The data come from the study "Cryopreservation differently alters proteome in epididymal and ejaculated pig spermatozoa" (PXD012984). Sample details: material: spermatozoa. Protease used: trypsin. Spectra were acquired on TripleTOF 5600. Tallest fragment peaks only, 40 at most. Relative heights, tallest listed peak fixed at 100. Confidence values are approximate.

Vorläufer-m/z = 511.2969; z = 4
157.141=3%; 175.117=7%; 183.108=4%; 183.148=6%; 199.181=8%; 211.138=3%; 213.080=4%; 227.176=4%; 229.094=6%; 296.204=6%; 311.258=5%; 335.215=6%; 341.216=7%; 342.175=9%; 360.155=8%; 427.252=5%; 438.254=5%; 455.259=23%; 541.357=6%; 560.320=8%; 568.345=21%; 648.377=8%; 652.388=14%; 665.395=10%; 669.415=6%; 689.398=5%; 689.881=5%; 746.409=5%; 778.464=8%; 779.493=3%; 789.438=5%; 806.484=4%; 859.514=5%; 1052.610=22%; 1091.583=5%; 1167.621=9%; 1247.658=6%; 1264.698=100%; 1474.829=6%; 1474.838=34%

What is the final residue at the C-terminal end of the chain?
R, arginine.

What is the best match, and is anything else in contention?
LLNNLPLPDFVHPQLRR
Confidence: 99%
Lower-ranked matches: -

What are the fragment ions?
| m/z | ion |
|---|---|
| 1264.698 | y(10) |
| 455.259 | b(4) |
| 1052.610 | y(8) |
| 568.345 | b(5) |
| 652.388 | y(5)-17 |
| 665.395 | b(6) |
| 342.175 | int. LNN |
| 1167.621 | y(9) |
| 199.181 | a(2) |
| 360.155 | int. PDF |
| 648.377 | b(6)-17 |
| 175.117 | y(1) |
| 341.216 | b(3) |
| 335.215 | y(5)(2+) |
| 1247.658 | y(10)-17 |
| 1474.829 | y(12) |
| 669.415 | y(5) |
| 229.094 | int. NN |
| 689.398 | y(11)(2+) |
| 789.438 | y(6)-17 |
| 227.176 | b(2) |
| 806.484 | y(6) |

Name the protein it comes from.
Armadillo repeat-containing domain-containing protein (A0A4X1SYE1), residues 198 to 214; the same sequence is also encoded elsewhere (other genes: 7).

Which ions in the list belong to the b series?
b2, b3, b4, b5 and b6.

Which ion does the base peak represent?
For m/z 1264.698, the assignment is y(10): the last 10 residues (PDFVHPQLRR), charge 1+.

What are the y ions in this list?
y1, y5, y6, y8, y9, y10, y11 and y12.